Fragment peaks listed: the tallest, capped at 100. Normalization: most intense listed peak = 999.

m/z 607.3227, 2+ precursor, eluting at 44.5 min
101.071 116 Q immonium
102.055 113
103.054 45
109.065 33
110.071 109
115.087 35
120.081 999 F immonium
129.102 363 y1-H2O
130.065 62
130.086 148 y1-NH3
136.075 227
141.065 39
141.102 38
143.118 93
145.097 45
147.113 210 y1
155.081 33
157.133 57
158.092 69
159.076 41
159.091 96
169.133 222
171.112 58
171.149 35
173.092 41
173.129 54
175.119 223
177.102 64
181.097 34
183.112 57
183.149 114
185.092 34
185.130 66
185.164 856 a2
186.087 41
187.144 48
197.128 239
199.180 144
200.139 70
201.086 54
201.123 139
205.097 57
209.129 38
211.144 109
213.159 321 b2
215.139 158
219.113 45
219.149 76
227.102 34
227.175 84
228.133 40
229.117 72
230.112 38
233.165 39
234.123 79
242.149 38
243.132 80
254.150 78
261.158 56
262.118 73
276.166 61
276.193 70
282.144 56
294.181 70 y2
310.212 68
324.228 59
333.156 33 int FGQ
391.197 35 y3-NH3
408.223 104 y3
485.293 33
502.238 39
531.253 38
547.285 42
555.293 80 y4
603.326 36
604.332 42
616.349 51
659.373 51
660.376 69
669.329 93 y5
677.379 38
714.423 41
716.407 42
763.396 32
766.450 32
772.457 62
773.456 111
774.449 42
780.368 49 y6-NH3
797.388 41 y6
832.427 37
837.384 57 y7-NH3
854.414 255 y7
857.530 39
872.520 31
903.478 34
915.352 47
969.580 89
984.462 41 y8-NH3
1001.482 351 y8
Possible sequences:
1. LVFGQNFNFK 0.99
Molecular formula: C59H84N14O14 | Precursor mass error: +1.4 ppm | Intensity explained: 44% | Bond coverage: 8 of 9 | Order not fixed by the main ion series: L1-V2

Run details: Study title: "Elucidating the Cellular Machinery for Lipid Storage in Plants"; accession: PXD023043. Biological source: Nicotiana benthamiana. Conditions of this sample: material: leaf GFP affinity capture eluate; extract: GFP-Trap pull-down, in-gel trypsin digest. Protein digestion was performed with trypsin. Run on Q Exactive.